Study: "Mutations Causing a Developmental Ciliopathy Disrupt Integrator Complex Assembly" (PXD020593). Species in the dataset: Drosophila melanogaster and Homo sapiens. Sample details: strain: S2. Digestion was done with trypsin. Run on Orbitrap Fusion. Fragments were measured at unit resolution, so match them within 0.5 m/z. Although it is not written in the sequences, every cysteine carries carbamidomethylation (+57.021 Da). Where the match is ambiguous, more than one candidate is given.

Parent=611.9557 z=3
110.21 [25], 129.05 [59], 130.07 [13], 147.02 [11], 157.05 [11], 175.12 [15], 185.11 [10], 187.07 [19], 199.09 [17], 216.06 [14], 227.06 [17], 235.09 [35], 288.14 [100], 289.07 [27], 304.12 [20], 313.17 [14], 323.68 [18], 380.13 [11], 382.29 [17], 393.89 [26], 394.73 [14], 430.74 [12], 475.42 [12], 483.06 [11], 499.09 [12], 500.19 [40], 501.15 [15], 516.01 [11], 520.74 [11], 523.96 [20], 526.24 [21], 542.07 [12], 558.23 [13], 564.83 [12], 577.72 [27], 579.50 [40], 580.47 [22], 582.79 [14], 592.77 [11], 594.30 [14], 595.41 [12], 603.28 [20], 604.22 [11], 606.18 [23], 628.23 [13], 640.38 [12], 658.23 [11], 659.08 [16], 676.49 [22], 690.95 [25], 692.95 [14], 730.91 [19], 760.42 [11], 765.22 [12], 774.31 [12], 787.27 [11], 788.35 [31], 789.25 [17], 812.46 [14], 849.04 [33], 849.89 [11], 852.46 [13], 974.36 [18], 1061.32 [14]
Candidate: HPSKPEPSGECQPDLR, probability 0.99
Modifications: only the fixed ones
Elemental formula: C76H120N24O27S
Monoisotopic mass: 1832.8475 Da
Matched intensity: 39%
Cleavages seen: 10 of 15
Order not fixed by the main ion series: S3-K4, P5-E6, P7-S8, G9-E10, P13-D14
Marked peaks:
110.21 [25] (unassigned), 129.05 [59] (unassigned), 130.07 [13] (unassigned), 147.02 [11] (unassigned), 157.05 [11] (y_1-H2O), 175.12 [15] (y_1), 185.11 [10] (unassigned), 187.07 [19] (unassigned), 199.09 [17] (unassigned), 216.06 [14] (unassigned), 227.06 [17] (unassigned), 235.09 [35] (b_2), 288.14 [100] (y_2), 289.07 [27] (unassigned), 304.12 [20] (b_3-H2O), 313.17 [14] (unassigned), 323.68 [18] (unassigned), 380.13 [11] (unassigned), 382.29 [17] (unassigned), 393.89 [26] (unassigned), 394.73 [14] (unassigned), 430.74 [12] (b_8++), 475.42 [12] (unassigned), 483.06 [11] (unassigned), 499.09 [12] (unassigned), 500.19 [40] (y_4), 501.15 [15] (y_4 13C), 516.01 [11] (unassigned), 520.74 [11] (unassigned), 523.96 [20] (b_10++), 526.24 [21] (unassigned), 542.07 [12] (unassigned), 558.23 [13] (unassigned), 564.83 [12] (unassigned), 577.72 [27] (unassigned), 579.50 [40] (y_10++), 580.47 [22] (unassigned), 582.79 [14] (unassigned), 592.77 [11] (unassigned), 594.30 [14] (unassigned), 595.41 [12] (unassigned), 603.28 [20] (unassigned), 604.22 [11] (unassigned), 606.18 [23] (prec-H2O+++), 628.23 [13] (y_5), 640.38 [12] (unassigned), 658.23 [11] (unassigned), 659.08 [16] (unassigned), 676.49 [22] (unassigned), 690.95 [25] (unassigned), 692.95 [14] (y_12++), 730.91 [19] (unassigned), 760.42 [11] (unassigned), 765.22 [12] (unassigned), 774.31 [12] (b_14++), 787.27 [11] (unassigned), 788.35 [31] (y_6), 789.25 [17] (y_6 13C), 812.46 [14] (unassigned), 849.04 [33] (y_15++), 849.89 [11] (unassigned), 852.46 [13] (unassigned), 974.36 [18] (y_8), 1061.32 [14] (unassigned)